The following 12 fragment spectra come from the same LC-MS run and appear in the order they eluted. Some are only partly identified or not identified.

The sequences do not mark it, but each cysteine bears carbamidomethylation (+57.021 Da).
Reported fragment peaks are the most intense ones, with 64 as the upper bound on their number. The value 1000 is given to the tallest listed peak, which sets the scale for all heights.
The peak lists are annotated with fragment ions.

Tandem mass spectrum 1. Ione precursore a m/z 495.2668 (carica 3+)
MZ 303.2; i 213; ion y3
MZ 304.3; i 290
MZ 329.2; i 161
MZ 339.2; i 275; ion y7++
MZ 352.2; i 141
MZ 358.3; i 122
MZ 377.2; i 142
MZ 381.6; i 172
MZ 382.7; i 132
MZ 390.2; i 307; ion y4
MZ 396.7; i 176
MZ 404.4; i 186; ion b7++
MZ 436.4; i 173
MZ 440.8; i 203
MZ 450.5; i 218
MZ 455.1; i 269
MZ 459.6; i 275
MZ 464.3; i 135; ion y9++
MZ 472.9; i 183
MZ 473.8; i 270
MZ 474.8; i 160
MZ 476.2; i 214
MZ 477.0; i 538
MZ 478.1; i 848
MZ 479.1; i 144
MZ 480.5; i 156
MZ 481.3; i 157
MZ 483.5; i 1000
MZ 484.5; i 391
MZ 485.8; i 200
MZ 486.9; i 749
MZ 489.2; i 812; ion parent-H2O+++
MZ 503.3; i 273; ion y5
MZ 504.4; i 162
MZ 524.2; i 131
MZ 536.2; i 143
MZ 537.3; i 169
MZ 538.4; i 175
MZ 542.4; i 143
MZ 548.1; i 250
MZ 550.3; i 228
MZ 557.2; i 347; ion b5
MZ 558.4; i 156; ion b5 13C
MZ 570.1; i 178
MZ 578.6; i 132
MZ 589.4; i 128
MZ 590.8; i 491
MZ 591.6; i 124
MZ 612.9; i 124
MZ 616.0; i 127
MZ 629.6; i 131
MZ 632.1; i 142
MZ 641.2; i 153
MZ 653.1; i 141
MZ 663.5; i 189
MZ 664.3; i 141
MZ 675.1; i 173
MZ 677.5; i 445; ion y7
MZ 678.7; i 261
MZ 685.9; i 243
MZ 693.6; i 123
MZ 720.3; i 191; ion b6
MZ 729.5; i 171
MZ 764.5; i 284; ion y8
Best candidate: RIGTEYSSSLSVGK
Estimated confidence: 99%
Precursor mass error: +7.2 ppm; Backbone bonds with an ion: 6 of 13; Protein: Alanine dehydrogenase (H641_02918, U1F0M3); Residues whose order the peaks leave open: R1-E5, V12-K14

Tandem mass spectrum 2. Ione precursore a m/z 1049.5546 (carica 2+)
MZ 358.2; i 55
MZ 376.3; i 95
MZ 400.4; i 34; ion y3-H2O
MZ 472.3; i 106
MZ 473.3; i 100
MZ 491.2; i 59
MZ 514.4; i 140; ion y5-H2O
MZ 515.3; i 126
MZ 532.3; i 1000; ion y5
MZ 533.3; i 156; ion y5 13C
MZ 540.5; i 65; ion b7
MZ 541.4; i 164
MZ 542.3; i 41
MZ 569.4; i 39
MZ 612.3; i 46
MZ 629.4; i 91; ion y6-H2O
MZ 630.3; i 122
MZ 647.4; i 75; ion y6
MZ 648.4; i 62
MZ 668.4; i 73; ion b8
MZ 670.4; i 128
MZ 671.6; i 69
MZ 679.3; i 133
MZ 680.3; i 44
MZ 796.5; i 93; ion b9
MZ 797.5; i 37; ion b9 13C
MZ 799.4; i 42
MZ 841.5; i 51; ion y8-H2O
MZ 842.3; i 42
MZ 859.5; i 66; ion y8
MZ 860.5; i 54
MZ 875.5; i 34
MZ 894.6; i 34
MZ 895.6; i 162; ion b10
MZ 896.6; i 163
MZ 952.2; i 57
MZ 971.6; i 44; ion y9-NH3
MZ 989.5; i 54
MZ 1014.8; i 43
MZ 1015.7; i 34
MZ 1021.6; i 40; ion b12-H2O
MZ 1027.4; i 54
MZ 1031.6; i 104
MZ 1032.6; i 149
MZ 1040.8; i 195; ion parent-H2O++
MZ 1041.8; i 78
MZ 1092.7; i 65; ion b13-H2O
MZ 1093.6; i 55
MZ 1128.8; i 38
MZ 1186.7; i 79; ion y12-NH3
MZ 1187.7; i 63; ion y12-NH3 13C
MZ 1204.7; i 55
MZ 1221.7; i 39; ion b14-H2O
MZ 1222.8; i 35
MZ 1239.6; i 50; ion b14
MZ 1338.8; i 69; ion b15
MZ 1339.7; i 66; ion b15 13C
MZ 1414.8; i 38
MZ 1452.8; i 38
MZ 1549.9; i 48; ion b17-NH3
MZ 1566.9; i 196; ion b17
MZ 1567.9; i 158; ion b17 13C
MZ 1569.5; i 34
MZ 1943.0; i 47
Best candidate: AAVVAGAQQVGSAEVIN[Deamidated]GGSRR
Estimated confidence: 90%
Precursor mass error: +0.9 ppm; Backbone bonds with an ion: 8 of 21; Protein: UDP-N-acetylmuramoyl-L-alanyl-D-glutamate--2,6-diaminopimelate ligase (murE, U1EWU2); Residues whose order the peaks leave open: A1-A7, G11-E14, G18-R22

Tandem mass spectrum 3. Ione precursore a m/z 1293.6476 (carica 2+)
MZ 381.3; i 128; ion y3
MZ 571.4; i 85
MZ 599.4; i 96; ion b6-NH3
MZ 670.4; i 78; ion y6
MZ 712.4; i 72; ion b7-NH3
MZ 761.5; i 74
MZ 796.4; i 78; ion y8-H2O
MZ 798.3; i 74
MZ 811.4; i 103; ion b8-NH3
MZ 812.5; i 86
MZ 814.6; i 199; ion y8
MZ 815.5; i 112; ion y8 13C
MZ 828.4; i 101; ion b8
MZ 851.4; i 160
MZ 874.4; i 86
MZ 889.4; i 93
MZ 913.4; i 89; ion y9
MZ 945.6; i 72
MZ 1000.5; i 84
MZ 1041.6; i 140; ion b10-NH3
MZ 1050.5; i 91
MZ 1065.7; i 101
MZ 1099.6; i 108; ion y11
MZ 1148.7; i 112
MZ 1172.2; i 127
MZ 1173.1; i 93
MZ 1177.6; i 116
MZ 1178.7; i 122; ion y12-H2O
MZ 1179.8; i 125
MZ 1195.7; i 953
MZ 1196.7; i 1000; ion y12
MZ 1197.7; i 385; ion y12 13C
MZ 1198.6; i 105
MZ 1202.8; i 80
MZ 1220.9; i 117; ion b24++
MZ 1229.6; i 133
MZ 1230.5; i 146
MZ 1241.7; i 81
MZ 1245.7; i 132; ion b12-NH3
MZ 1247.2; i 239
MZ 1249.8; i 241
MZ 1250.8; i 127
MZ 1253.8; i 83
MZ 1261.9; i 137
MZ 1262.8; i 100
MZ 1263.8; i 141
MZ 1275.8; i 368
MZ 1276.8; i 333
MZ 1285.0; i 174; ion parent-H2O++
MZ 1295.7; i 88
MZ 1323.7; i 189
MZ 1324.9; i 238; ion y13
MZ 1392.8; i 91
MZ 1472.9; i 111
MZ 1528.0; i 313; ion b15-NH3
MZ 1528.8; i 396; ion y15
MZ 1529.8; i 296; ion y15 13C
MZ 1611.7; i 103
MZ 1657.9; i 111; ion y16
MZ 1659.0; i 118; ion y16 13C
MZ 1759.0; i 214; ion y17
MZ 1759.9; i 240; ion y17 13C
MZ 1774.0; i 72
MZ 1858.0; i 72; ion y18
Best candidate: LMAGNELVTEGFKPGQ[Deamidated]VGSSAMPHK
Estimated confidence: 65%

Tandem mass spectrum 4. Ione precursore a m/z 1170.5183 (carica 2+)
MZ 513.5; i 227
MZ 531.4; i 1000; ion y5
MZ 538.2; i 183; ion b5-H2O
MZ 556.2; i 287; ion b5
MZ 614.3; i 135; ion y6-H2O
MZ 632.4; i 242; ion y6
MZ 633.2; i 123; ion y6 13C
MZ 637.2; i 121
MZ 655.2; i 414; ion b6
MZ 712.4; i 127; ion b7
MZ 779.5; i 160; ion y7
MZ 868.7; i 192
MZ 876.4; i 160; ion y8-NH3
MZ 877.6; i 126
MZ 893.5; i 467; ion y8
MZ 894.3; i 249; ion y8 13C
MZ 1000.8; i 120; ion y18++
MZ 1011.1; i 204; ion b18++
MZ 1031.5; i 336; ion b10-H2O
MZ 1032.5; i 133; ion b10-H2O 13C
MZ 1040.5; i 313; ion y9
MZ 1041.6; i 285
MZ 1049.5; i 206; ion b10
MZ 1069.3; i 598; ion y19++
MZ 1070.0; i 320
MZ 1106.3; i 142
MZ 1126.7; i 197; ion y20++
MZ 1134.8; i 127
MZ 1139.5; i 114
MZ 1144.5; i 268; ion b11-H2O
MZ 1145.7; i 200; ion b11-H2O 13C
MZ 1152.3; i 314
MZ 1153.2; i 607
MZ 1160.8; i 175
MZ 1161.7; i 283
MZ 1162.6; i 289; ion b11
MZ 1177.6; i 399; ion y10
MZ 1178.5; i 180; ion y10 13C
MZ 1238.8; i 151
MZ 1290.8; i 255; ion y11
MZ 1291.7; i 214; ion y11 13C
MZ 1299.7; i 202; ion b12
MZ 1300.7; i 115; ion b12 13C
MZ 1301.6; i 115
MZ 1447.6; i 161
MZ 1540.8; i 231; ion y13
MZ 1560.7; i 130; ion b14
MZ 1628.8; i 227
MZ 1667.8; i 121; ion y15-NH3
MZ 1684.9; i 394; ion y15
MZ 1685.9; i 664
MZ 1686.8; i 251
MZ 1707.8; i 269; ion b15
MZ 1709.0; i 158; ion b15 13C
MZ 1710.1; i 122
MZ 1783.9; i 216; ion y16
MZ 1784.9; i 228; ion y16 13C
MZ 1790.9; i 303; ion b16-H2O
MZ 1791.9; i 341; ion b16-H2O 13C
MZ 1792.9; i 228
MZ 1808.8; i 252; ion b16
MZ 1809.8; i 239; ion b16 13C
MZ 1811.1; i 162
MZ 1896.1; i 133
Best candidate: SDHSEVGSSYIHFNFTPDGDK selected as M+1
Estimated confidence: 99%
Backbone bonds with an ion: 15 of 20; Residues whose order the peaks leave open: S4-E5, S9-Y10, P17-D18, G19-K21

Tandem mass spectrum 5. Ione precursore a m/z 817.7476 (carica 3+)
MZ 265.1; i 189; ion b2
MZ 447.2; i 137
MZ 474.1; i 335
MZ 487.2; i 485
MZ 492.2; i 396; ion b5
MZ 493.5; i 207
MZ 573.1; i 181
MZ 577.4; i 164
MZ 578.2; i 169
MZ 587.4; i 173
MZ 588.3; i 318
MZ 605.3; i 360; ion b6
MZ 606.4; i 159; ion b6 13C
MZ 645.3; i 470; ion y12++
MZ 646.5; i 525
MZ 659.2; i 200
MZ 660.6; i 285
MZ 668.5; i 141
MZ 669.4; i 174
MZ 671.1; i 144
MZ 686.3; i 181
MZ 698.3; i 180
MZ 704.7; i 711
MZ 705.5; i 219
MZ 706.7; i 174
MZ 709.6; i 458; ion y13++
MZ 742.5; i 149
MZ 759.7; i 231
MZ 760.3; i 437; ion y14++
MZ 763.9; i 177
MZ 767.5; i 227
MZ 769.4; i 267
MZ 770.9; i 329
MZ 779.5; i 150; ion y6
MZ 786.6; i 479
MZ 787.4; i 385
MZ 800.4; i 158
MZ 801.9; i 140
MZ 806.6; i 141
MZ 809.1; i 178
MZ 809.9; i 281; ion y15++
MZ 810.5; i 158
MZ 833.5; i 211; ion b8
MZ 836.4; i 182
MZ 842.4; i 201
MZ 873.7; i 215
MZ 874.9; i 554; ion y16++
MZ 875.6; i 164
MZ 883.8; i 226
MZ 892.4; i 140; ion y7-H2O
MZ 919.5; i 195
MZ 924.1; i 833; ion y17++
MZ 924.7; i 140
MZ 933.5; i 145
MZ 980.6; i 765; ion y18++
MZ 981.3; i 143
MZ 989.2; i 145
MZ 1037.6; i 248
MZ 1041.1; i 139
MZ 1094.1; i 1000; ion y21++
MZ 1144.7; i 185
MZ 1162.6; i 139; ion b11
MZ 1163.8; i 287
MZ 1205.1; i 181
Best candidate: YTGGILVEVTEPPAGGMPYKQ[Deamidated]DK
Estimated confidence: 85%
Precursor mass error: +6.9 ppm; Backbone bonds with an ion: 9 of 22; Protein: Methylmalonyl-CoA epimerase (H641_01898, U1FEA6); Residues whose order the peaks leave open: Y1-T2, G3-I5, P12-M17, P18-K23

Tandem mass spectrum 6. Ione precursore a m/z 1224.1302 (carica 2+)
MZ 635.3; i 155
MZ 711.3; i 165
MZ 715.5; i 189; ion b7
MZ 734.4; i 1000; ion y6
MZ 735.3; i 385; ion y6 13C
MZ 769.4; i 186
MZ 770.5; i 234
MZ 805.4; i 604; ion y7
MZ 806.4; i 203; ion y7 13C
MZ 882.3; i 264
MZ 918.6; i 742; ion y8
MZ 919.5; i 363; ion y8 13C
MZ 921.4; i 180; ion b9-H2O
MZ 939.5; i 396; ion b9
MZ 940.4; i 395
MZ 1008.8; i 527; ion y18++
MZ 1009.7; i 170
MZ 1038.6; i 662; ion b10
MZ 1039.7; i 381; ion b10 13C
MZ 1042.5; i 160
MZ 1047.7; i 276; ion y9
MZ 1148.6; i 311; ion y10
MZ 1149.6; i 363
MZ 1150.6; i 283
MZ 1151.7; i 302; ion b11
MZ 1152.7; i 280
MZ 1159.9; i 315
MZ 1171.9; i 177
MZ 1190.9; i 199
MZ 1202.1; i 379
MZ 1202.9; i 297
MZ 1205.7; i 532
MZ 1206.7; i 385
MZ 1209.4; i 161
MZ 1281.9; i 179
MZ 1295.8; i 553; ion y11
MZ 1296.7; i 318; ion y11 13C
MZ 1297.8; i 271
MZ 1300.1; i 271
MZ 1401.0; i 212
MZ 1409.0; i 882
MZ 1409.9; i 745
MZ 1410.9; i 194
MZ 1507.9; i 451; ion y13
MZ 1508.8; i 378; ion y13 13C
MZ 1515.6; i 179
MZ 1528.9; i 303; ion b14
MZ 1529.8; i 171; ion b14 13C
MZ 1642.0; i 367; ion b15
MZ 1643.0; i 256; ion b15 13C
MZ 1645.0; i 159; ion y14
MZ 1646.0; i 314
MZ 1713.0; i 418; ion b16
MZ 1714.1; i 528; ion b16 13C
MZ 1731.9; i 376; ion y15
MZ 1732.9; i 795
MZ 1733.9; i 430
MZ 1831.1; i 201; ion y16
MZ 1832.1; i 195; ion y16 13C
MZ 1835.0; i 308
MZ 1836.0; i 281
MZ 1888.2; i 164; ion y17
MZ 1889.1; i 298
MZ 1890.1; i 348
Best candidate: TITDKGVSHVLFTEIAPMMAER selected as M+1
Estimated confidence: 99%
Backbone bonds with an ion: 13 of 21; Protein: Large ribosomal subunit protein bL17 (rplQ, A0A9X5LW11); Residues whose order the peaks leave open: T1-D4, P17-R22

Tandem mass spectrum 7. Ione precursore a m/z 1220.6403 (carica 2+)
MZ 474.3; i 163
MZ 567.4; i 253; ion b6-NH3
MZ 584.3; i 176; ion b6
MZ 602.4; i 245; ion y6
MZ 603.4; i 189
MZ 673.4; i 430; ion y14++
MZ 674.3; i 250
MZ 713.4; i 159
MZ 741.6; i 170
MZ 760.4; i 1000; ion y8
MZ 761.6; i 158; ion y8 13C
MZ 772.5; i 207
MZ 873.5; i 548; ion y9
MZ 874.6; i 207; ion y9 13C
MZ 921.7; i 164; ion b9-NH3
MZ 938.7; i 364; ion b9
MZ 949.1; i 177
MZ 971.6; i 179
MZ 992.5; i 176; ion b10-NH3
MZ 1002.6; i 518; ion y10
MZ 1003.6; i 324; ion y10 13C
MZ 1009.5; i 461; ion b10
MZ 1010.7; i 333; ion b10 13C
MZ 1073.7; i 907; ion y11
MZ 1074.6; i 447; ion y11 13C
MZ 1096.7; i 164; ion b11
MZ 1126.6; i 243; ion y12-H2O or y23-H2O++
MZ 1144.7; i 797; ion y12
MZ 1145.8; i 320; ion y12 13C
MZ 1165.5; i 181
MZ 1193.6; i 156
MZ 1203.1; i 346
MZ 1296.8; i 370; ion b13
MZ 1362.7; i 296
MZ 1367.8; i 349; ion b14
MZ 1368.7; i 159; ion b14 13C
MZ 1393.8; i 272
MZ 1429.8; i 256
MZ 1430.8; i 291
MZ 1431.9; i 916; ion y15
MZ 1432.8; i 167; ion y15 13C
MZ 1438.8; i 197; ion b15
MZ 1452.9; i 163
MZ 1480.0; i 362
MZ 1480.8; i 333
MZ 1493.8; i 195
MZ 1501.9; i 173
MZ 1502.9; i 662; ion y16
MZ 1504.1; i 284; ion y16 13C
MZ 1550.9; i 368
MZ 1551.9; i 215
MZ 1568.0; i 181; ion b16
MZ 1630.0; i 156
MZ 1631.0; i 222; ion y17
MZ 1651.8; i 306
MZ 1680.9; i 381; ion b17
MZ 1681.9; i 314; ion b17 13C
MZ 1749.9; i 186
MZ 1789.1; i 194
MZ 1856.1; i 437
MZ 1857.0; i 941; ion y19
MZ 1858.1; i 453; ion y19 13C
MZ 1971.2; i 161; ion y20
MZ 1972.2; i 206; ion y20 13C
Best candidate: GIVAENPEQASQ[Deamidated]AAAELGTSVVAVK
Estimated confidence: 95%
Precursor mass error: +6.9 ppm; Backbone bonds with an ion: 12 of 24; Protein: Succinate--CoA ligase [ADP-forming] subunit beta (sucC, U1FB21); Residues whose order the peaks leave open: G1-E5, P7-E8, Q12-A13, G18-T19, S20-K25

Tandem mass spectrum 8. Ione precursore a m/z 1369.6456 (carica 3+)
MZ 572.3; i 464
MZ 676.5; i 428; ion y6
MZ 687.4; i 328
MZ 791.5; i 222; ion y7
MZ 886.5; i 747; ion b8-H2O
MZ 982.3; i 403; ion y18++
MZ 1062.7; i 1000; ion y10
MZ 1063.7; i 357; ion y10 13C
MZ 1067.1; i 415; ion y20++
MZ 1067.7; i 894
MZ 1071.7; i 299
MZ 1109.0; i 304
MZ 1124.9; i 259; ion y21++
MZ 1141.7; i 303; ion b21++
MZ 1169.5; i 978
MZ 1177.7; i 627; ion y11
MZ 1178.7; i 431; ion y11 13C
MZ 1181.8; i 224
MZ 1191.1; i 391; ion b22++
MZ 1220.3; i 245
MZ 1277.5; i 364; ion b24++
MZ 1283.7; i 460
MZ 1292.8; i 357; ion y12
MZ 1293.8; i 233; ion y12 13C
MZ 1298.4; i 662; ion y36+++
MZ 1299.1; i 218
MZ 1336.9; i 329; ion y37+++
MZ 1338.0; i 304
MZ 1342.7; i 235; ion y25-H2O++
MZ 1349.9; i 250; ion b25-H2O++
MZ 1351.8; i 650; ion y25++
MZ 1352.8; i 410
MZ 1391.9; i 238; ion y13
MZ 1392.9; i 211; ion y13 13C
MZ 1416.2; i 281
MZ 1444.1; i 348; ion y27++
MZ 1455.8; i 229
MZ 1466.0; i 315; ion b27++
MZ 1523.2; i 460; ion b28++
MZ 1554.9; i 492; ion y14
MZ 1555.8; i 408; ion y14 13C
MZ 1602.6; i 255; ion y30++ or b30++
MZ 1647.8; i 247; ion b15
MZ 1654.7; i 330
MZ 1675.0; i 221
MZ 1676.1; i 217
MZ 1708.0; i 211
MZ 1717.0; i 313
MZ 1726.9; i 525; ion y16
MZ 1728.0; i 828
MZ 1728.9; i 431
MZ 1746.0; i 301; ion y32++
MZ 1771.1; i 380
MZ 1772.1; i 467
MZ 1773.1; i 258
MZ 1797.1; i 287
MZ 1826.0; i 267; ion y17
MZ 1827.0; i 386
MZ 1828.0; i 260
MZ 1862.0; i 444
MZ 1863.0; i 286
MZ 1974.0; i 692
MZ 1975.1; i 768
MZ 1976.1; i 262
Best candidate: VN[Deamidated]GEDTWTSNDKGQ[Deamidated]IVIDGIHVGDYVDDSALDQSQSVK
Estimated confidence: 50%
Runners-up: VNGEDTWTSN[Deamidated]DKGQ[Deamidated]IVIDGIHVGDYVDDSALDQSQSVK, 15%; VN[Deamidated]GEDTWTSN[Deamidated]DKGQIVIDGIHVGDYVDDSALDQSQSVK, 10%
Too few site-determining ions to place the modification firmly.

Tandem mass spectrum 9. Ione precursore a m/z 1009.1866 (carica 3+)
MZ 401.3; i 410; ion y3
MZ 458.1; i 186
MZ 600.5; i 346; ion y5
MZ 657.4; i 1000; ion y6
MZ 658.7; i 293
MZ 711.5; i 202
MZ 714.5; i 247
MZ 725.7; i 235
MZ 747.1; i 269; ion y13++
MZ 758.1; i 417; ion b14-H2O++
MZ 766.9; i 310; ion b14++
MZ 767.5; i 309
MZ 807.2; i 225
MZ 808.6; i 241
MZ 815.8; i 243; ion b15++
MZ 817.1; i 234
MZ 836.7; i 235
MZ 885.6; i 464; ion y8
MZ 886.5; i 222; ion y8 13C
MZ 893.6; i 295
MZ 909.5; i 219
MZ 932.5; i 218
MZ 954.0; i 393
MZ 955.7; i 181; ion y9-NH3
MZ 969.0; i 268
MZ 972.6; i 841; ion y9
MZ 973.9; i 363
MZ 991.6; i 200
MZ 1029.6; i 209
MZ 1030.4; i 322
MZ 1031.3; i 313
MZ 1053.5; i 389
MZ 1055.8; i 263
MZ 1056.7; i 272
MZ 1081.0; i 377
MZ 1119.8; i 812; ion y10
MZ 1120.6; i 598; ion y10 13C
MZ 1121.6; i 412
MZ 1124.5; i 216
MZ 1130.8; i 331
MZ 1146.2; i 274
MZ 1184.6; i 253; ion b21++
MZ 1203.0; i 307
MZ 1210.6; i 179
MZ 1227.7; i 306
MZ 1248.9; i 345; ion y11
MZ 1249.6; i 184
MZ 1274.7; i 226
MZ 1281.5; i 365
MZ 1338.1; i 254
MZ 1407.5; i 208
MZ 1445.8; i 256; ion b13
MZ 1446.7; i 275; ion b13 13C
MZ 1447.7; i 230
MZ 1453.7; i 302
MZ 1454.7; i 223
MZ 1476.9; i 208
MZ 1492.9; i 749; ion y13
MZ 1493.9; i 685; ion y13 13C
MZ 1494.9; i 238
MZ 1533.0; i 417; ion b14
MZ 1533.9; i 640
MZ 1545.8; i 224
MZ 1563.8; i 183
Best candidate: KIHVEQPAAQDDLSPFEFSDLGQALLR selected as M+1
Estimated confidence: 40%
Runners-up: KIHVEQPAAQ[Deamidated]DDLSPFEFSDLGQALLR, 30%; KIHVEQ[Deamidated]PAAQDDLSPFEFSDLGQALLR, 15%

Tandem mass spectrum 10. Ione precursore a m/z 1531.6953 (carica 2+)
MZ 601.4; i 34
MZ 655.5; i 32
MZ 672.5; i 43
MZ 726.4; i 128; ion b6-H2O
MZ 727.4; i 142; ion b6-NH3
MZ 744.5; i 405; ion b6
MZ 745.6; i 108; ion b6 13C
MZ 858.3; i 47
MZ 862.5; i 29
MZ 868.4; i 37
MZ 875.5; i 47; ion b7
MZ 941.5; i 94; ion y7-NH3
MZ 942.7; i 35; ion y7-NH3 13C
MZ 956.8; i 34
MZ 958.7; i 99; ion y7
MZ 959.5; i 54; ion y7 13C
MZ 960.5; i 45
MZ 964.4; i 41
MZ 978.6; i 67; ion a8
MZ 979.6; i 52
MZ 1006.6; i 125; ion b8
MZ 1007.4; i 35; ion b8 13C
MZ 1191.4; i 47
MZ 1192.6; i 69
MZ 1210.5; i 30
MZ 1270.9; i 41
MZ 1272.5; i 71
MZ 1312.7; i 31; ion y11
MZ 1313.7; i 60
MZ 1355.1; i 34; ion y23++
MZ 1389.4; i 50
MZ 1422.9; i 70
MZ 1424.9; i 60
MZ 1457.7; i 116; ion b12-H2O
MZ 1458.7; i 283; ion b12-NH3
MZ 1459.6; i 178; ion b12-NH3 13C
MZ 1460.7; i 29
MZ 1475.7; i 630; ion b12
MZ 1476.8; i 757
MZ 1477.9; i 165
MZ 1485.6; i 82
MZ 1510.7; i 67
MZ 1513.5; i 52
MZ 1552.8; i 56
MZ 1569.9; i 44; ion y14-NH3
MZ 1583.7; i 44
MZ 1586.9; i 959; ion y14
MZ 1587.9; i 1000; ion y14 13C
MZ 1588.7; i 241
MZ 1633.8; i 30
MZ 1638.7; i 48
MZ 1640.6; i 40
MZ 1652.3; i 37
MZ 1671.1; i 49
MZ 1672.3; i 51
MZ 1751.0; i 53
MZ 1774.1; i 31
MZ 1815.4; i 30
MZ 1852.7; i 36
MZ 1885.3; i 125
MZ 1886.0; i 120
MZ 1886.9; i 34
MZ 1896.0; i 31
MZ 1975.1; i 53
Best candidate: RPVYLDMMPPCN[Deamidated]GGCPAGENIQEWLR selected as M+1
Estimated confidence: 80%

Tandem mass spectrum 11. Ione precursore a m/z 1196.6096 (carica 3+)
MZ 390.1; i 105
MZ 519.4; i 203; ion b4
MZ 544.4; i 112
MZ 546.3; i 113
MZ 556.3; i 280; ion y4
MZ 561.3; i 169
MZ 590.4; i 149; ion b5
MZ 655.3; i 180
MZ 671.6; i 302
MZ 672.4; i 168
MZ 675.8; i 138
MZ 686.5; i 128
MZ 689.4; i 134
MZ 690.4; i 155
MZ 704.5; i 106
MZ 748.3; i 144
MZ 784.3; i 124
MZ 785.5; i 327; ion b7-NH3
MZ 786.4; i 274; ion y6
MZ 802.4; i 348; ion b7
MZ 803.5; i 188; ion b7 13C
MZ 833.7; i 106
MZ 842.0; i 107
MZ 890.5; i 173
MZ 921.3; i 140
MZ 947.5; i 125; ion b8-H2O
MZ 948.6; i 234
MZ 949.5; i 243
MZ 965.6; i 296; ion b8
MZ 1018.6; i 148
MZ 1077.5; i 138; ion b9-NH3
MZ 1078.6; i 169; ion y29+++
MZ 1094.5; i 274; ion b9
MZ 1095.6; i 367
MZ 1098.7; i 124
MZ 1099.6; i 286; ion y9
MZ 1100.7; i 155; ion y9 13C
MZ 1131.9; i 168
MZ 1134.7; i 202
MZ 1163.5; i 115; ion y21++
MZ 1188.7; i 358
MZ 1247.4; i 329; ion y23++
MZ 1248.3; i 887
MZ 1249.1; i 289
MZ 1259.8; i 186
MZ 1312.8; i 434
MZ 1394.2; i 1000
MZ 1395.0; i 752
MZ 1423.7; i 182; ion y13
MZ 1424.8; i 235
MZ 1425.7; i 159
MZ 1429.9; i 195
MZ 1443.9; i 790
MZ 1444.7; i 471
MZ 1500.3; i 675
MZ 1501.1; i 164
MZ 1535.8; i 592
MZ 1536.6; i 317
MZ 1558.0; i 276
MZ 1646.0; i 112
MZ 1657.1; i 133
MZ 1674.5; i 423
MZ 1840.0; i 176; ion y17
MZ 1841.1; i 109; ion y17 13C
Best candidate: IQNYALVYEPAELEDGVFIGPAVVLTN[Deamidated]DHFPR
Estimated confidence: 80%

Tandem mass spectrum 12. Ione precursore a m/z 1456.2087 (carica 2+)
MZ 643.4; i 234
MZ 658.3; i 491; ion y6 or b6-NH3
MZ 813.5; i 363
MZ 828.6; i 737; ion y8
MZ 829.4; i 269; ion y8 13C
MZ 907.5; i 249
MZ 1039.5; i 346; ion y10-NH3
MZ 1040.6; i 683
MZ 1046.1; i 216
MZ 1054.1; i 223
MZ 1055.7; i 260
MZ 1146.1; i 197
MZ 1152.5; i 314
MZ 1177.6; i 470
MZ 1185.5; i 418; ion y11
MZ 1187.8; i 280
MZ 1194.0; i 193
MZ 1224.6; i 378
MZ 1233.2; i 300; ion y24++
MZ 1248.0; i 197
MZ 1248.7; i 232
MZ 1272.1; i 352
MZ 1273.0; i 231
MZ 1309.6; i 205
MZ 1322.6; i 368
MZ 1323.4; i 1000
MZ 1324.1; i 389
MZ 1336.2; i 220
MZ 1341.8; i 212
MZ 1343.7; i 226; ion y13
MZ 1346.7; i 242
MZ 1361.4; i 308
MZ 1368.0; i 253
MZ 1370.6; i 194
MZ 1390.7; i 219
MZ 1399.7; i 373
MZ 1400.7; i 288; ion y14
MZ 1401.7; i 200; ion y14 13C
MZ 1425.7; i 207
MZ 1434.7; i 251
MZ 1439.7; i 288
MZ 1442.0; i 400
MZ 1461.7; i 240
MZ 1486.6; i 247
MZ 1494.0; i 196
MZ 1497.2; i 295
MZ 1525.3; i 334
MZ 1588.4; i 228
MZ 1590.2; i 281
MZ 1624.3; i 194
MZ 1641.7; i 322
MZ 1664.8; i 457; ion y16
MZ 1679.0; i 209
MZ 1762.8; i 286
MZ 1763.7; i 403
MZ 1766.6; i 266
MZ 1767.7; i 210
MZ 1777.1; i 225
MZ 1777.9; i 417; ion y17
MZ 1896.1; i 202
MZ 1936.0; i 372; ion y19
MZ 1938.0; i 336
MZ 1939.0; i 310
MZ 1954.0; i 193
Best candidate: FNANIDTEAGTITYGASEN[Deamidated]IGIAVDTPR
Estimated confidence: 80%

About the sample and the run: Source species: Cutibacterium granulosum DSM 20700. Protease: trypsin. Setup: Orbitrap Fusion Lumos, CID. Low-resolution MS/MS; allow 0.5 m/z on fragment masses.